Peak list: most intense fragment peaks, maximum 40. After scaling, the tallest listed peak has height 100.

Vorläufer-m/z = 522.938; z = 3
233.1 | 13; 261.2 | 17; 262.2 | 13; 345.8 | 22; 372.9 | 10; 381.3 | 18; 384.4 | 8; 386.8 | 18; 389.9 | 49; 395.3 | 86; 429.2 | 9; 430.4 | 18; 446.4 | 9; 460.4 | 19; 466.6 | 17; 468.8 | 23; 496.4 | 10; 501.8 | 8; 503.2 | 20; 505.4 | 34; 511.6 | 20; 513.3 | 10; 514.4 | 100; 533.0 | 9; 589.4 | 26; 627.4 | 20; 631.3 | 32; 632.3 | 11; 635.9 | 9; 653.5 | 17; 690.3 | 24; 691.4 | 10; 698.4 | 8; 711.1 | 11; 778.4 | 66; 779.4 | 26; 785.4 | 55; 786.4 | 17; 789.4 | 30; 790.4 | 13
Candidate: RGSQFNVFQLQDK, 0.99
Monoisotopic mass: 1565.7950 Da
Explained intensity: 53%
Bonds covered: 9 of 12
Order taken from the database: R1-Q4
Fragment assignments:
m/z 345.8: b(6)^2
m/z 389.9: y(6)^2
m/z 395.3: b(7)^2
m/z 429.2: b(4)
m/z 468.8: b(8)^2
m/z 496.4: y(8)^2
m/z 503.2: y(4)
m/z 533.0: b(9)^2
m/z 589.4: b(10)^2
m/z 631.3: y(5)
m/z 632.3: y(5) 13C
m/z 653.5: b(11)^2
m/z 690.3: b(6)
m/z 691.4: b(6) 13C
m/z 711.1: b(12)^2
m/z 778.4: y(6)
m/z 779.4: y(6) 13C
m/z 789.4: b(7)
m/z 790.4: b(7) 13C

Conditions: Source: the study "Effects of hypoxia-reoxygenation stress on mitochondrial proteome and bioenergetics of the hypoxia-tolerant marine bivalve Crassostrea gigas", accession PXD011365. The sample was sourced from Magallana gigas. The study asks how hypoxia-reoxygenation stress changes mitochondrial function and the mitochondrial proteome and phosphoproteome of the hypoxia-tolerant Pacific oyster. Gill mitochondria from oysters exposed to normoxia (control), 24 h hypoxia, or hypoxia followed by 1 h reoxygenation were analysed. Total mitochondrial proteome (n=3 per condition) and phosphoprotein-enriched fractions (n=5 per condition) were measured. Sample conditions: material: gill mitochondria; extract: phosphoprotein-enriched mitochondrial proteins. Digestion was done with trypsin. Low-resolution MS/MS; allow 0.5 m/z on fragment masses.